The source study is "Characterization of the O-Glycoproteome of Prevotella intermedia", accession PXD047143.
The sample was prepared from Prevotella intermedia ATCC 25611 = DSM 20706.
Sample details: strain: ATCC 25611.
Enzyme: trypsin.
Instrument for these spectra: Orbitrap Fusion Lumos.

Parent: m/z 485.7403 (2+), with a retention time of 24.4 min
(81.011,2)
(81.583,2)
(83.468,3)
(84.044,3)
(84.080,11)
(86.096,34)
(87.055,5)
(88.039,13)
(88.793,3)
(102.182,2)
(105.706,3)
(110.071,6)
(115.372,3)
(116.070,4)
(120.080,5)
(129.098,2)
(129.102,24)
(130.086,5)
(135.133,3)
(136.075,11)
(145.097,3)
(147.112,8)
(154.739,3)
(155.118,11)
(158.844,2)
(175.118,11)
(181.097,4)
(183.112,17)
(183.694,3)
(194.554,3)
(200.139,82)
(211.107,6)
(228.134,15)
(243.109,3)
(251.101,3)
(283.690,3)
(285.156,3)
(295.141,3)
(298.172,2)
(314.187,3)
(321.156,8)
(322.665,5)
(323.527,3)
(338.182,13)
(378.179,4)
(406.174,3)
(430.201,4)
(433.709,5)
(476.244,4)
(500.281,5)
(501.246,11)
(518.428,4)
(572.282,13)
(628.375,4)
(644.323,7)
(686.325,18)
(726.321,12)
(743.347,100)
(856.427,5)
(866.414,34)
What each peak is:
y(6)	743.347
a(2)	200.139
immonium L/I	86.096
y(5)	686.325
b(2)	228.134
y(4)	572.282
y(2)	338.182
y(6)-17	726.321
y(1)	175.118
y(3)	501.246
immonium Y	136.075
y(2)-17	321.156
b(2)-17	211.107
a(1)	87.055
y(7)	856.427
b(3)	285.156
internal-GNA	243.109
internal-GNAY	406.174
Peptide call: NLGNAYYR
Match probability: 99%
Modified residues: none
Calculated mass: 969.4668 Da
Bond coverage: 7 of 7
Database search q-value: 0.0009